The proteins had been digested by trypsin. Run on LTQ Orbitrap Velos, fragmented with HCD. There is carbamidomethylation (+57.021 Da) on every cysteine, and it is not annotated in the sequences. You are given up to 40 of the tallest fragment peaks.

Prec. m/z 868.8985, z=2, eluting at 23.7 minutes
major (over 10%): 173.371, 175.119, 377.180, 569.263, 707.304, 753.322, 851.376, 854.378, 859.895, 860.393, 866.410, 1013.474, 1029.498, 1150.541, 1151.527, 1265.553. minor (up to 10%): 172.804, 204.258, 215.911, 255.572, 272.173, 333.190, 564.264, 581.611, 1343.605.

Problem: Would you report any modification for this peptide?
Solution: None to report.

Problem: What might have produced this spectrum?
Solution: QLTEDHFLFNDSDR (prob. 99%)

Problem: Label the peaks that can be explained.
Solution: 860.393 -> precursor-17^2+; 859.895 -> precursor-18^2+; 1013.474 -> y8; 866.410 -> y7; 377.180 -> y3; 753.322 -> y6; 175.119 -> y1; 707.304 -> b6-17; 1150.541 -> y9; 1265.553 -> y10; 569.263 -> b5-18; 854.378 -> b7-17; 1343.605 -> b11-17

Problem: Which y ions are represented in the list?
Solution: y1, y3, y6, y7, y8, y9 and y10.